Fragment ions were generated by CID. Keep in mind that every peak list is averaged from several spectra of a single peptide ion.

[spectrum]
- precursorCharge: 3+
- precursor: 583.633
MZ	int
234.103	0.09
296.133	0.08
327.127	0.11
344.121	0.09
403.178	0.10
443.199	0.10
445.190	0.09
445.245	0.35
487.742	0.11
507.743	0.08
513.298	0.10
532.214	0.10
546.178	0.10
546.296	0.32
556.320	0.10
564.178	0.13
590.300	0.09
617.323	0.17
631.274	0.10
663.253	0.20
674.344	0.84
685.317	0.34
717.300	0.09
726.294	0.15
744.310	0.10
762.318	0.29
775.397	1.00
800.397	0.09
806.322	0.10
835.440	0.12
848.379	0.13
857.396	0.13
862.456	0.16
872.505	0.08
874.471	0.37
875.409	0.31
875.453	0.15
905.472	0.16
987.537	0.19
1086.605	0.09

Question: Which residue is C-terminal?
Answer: R, arginine.

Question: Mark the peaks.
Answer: 344.121 -> b3-18, 403.178 -> internal-TSDV, 445.245 -> y5, 546.178 -> b5-18, 546.296 -> y6, 564.178 -> b5, 617.323 -> y7, 663.253 -> b6, 674.344 -> y8, 744.310 -> b7-18, 762.318 -> b7, 775.397 -> y9, 800.397 -> y17-18(2+), 857.396 -> b8-18, 874.471 -> y10, 875.409 -> b8, 987.537 -> y11, 1086.605 -> y12

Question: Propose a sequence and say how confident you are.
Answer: METSDVVLVTGATGGVGR [0.99]